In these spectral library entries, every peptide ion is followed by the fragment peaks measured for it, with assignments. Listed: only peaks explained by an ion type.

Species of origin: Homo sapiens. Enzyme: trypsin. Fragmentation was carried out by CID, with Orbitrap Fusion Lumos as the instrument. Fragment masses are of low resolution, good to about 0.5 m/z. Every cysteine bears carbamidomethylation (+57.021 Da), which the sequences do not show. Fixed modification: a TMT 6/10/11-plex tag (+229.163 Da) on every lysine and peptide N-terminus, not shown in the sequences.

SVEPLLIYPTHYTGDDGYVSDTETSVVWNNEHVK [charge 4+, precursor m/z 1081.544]
376.32[34] [y_1];
578.53[34] [y_7 2+];
755.43[32] [b_5];
868.62[45] [b_6];
869.68[29] [b_6 isotope];
872.57[31] [b_13 2+];
969.65[35] [y_6];
981.65[65] [b_7];
982.71[42] [b_7 isotope];
994.66[29] [y_24 3+];
1044.91[34] [b_17 2+];
1060.84[61] [y_26 3+];
1144.76[73] [b_8];
1145.76[51] [b_8 isotope];
1155.79[51] [y_7];
1156.74[39] [y_7 isotope];
1175.94[100] [b_19 2+];
1254.73[66] [y_8];
1255.76[44] [y_8 isotope];
1341.61[63] [y_22 2+];
1423.13[32] [y_23 2+];
1590.63[44] [y_26 2+]
Assignment confidence: 99%